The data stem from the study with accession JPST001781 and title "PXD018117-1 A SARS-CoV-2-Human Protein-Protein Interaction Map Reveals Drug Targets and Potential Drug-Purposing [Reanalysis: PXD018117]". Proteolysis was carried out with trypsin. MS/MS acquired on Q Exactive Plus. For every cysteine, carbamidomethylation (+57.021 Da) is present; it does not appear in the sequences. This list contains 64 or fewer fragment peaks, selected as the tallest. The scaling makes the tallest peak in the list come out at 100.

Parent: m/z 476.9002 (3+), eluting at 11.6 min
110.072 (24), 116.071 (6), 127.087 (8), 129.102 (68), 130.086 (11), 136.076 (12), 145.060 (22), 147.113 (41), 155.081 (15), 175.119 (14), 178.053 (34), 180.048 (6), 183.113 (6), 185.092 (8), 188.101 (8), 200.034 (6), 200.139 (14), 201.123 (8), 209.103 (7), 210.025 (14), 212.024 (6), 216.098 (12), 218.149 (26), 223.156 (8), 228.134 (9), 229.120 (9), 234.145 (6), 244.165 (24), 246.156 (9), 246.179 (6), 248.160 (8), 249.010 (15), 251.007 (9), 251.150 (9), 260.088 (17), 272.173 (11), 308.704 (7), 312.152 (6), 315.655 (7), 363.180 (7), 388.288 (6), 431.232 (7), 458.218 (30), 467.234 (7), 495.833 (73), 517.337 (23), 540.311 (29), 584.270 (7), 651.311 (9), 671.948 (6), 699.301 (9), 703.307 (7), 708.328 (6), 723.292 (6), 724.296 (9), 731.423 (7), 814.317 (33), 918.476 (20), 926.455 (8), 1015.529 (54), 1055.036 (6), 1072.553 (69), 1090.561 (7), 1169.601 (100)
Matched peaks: 147.113 y1 +K; 244.165 y2 +P; 540.311 y5 +PAQ; 431.232 y8^2 +PSH; 918.476 y9 +G; 1015.529 y10 +P; 1072.553 y11 +G; 1169.601 y12 +P; 145.060 b2 +SG; 260.088 b3 +D; 129.102 y1-H2O; 130.086 y1-NH3; 110.072 imm H
ID: SGDPGPGPSHPAQPK
Certainty: 99%
Not ruled out: none close
PTMs: none; Precursor mass error: -0.4 ppm; Matched intensity: 45%; Bonds covered: 9 of 14; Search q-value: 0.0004; Observed mass: 1427.679 Da; Order not shown by the fragments: S1-G2, P8-H10, P11-Q13